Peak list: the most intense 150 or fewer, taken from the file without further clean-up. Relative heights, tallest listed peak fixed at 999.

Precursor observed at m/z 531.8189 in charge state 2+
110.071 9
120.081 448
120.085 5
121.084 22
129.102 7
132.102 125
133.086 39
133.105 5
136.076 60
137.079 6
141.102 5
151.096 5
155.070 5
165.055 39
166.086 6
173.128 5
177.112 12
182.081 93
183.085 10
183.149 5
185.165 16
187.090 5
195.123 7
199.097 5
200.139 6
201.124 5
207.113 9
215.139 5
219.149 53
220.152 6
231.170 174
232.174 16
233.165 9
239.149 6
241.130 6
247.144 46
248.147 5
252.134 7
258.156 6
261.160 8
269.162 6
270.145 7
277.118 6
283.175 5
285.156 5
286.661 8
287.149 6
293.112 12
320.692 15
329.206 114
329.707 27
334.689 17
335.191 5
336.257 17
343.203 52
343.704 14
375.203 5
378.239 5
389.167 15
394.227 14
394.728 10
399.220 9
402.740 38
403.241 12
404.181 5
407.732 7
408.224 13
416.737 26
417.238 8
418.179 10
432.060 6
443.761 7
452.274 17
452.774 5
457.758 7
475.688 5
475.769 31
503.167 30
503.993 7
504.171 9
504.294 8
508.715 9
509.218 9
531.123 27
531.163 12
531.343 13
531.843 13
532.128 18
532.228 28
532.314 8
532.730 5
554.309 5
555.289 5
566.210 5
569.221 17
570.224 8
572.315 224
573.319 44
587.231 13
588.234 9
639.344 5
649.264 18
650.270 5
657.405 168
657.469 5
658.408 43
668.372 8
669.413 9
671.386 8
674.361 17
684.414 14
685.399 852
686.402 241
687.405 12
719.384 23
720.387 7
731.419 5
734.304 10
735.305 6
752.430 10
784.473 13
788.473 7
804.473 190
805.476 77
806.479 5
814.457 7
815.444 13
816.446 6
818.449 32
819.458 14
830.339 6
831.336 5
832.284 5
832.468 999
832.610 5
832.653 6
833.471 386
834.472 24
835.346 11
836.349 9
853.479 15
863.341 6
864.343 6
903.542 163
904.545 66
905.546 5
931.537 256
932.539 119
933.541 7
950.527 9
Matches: {"TRLSNIFVI": "favoured, 75%", "TRISNIFVI": "outside chance, 20%"}
Mass alone cannot separate the I and L versions.
Peak annotations for the first candidate: 120.081: F immonium, 121.084: F immonium 13C, 132.102: y1, 133.105: y1 13C, 173.128: int LS-CO, 201.124: int LS, 219.149: int FV-CO, 220.152: int FV-CO 13C, 231.170: y2, 232.174: y2 13C, 233.165: int IF-CO, 241.130: b2-NH3, 247.144: int FV, 248.147: int FV 13C, 258.156: b2, 261.160: int IF, 286.661: b5^2, 334.689: b6-NH3^2, 335.191: b6-NH3^2 13C, 343.203: b6^2, 343.704: b6^2 13C, 375.203: int NIF, 378.239: y3, 407.732: b7-H2O^2, 408.224: b7-NH3^2, 416.737: b7^2, 417.238: b7^2 13C, 457.758: b8-NH3^2, 554.309: b5-H2O, 555.289: b5-NH3, 572.315: b5, 573.319: b5 13C, 657.405: a6, 658.408: a6 13C, 668.372: b6-NH3, 685.399: b6, 686.402: b6 13C, 687.405: b6 13C2, 804.473: a7, 805.476: a7 13C, 806.479: a7 13C2, 814.457: b7-H2O, 815.444: b7-NH3, 816.446: b7-NH3 13C, 832.468: b7, 833.471: b7 13C, 834.472: b7 13C2, 903.542: a8, 904.545: a8 13C, 905.546: a8 13C2, 931.537: b8, 932.539: b8 13C, 933.541: b8 13C2
Further peaks fit a co-eluting peptide: LPTLQELHL, 2+, precursor 532.31. Ions: 269.162: y2, 639.344: y5, 752.430: y6, 853.479: y7, 950.527: y8

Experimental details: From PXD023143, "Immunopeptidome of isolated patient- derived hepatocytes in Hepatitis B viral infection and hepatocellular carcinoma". Sample species: Homo sapiens. Conditions of this sample: extract: HLA-I bound peptides (immunoprecipitation). Data were acquired on peptides that had not been treated with a protease. Recorded with HCD fragmentation (instrument: Orbitrap Fusion Lumos).